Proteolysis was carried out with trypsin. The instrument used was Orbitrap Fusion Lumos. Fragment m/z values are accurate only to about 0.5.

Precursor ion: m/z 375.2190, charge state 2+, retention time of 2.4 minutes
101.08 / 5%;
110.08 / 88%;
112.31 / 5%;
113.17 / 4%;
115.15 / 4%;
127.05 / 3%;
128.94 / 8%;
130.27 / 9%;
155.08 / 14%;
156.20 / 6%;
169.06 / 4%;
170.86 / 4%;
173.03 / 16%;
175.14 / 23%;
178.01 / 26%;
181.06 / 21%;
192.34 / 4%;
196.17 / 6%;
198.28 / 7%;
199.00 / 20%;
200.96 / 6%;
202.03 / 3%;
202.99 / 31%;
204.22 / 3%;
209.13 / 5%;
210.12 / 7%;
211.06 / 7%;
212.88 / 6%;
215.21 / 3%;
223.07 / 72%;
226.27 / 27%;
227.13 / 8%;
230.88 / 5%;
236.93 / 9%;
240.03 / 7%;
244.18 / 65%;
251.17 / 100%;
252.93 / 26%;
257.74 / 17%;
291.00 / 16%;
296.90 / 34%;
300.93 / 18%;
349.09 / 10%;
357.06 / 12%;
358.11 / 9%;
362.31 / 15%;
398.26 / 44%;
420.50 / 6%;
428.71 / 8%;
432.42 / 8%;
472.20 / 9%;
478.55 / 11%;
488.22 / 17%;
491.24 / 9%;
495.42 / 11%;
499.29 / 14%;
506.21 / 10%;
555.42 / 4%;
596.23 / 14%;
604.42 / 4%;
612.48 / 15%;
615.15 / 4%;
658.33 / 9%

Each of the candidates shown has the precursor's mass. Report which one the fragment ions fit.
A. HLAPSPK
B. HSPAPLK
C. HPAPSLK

A. Match counts for b and y ions: 7 for A, 3 for B and 4 for C.

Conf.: 95%
Peak annotations:
- 223.07: a2
- 226.27: y2-H2O
- 244.18: y2
- 251.17: b2
- 488.22: b5-H2O
- 499.29: y5
- 506.21: b5
- 612.48: y6